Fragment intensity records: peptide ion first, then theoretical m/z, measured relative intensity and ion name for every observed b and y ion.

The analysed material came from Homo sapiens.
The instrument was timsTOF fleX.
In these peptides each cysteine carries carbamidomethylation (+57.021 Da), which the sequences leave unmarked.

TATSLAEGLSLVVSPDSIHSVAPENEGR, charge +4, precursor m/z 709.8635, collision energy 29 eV
474.256 -- 624 "b5" | 545.293 -- 500 "b6" | 604.269 -- 553 "y5" | 701.321 -- 508 "y6" |
731.357 -- 366 "b8" | 754.360 -- 678 "y14^2+" | 772.358 -- 508 "y7" | 797.876 -- 847 "y15^2+" |
844.441 -- 392 "b9" | 847.411 -- 999 "y16^2+" | 896.945 -- 384 "y17^2+" | 931.473 -- 642 "b10" |
953.487 -- 847 "y18^2+" | 997.003 -- 562 "y19^2+" | 1044.557 -- 223 "b11" | 1095.518 -- 669 "y10" |
1594.746 -- 125 "y15"

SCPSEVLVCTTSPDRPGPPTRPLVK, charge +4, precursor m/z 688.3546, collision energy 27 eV
345.123 -- 479 "b3" | 561.197 -- 999 "b5" | 660.266 -- 471 "b6" | 715.417 -- 446 "y13^2+" |
758.933 -- 627 "y14^2+" | 773.350 -- 264 "b7" | 809.457 -- 545 "y15^2+" | 810.520 -- 281 "y7" |
859.981 -- 503 "y16^2+" | 939.996 -- 553 "y17^2+" | 989.531 -- 405 "y18^2+" | 1046.073 -- 512 "y19^2+" |
1061.647 -- 74 "y10" | 1133.497 -- 223 "b10" | 1217.748 -- 215 "y11"

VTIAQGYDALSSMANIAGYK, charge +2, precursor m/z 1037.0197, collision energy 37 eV
438.235 -- 733 "y4" | 513.303 -- 666 "b5" | 551.319 -- 466 "y5" | 570.325 -- 274 "b6" |
665.362 -- 429 "y6" | 733.388 -- 385 "b7" | 736.399 -- 488 "y7" | 848.415 -- 155 "b8" |
867.439 -- 67 "y8" | 919.452 -- 488 "b9" | 954.471 -- 363 "y9" | 1032.536 -- 163 "b10" |
1041.503 -- 999 "y10" | 1154.587 -- 377 "y11" | 1225.625 -- 74 "y12" | 1337.641 -- 281 "b13" |
1340.651 -- 385 "y13"

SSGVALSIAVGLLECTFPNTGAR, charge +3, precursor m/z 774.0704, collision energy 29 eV
515.282 -- 805 "b6" | 576.759 -- 731 "y10^2+" | 615.321 -- 999 "y6" | 718.354 -- 712 "y13^2+" |
762.389 -- 537 "y7" | 786.436 -- 611 "b9" | 863.437 -- 83 "y8" | 885.504 -- 370 "b10" |
903.464 -- 897 "y17^2+" | 1023.468 -- 453 "y9" | 1265.594 -- 314 "y11" | 1457.767 -- 370 "b15"

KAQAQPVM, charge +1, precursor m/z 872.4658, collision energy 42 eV
328.198 -- 458 "b3" | 346.180 -- 799 "y3" | 399.235 -- 494 "b4" | 474.238 -- 118 "y4" |
527.294 -- 999 "b5" | 624.346 -- 623 "b6" | 673.334 -- 740 "y6" | 723.415 -- 588 "b7" |
744.371 -- 282 "y7"

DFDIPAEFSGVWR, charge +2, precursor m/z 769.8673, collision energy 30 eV
378.130 -- 999 "b3" | 491.214 -- 513 "b4" | 588.266 -- 195 "b5" | 604.320 -- 504 "y5" |
880.431 -- 362 "y7" | 1048.521 -- 389 "y9"

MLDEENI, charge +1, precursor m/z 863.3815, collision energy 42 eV
375.187 -- 757 "y3" | 489.201 -- 379 "b4" | 504.230 -- 526 "y4" | 618.244 -- 725 "b5" |
619.257 -- 999 "y5" | 732.287 -- 579 "b6"

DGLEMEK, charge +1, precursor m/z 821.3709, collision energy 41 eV
286.140 -- 688 "b3" | 407.196 -- 999 "y3" | 415.182 -- 396 "b4" | 536.238 -- 547 "y4" |
546.223 -- 707 "b5" | 649.323 -- 519 "y5" | 675.265 -- 85 "b6" | 706.344 -- 763 "y6"

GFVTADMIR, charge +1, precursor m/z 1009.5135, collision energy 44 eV
419.243 -- 933 "y3" | 534.270 -- 592 "y4" | 591.277 -- 999 "b6" | 722.318 -- 907 "b7" |
835.402 -- 526 "b8"

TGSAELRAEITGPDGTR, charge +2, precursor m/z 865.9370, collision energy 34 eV
602.289 -- 999 "y6" | 703.337 -- 789 "y7" | 715.373 -- 517 "b7" | 786.410 -- 219 "b8" |
945.464 -- 324 "y9" | 1016.501 -- 675 "y10"

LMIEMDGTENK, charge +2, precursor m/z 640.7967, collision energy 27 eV
245.132 -- 258 "b2" | 261.156 -- 93 "y2" | 358.216 -- 241 "b3" | 390.198 -- 108 "y3" |
487.258 -- 325 "b4" | 491.246 -- 54 "y4" | 548.267 -- 226 "y5" | 618.299 -- 107 "b5" |
663.294 -- 224 "y6" | 733.326 -- 19 "b6" | 794.335 -- 520 "y7" | 891.395 -- 76 "b8" |
923.378 -- 614 "y8" | 1020.438 -- 42 "b9" | 1036.462 -- 999 "y9" | 1134.481 -- 50 "b10" |
1167.502 -- 71 "y10"

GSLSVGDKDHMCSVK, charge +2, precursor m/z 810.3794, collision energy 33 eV
493.244 -- 661 "y4" | 624.284 -- 584 "y5" | 761.343 -- 714 "y6" | 859.416 -- 506 "b9" |
876.370 -- 999 "y7" | 1004.465 -- 324 "y8" | 1176.514 -- 130 "y10" | 1374.578 -- 688 "b13"

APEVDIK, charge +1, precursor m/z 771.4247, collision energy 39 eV
298.140 -- 638 "b3" | 375.224 -- 704 "y3" | 397.208 -- 999 "b4" | 474.292 -- 333 "y4" |
512.235 -- 885 "b5" | 603.335 -- 428 "y5" | 625.319 -- 638 "b6" | 700.388 -- 580 "y6"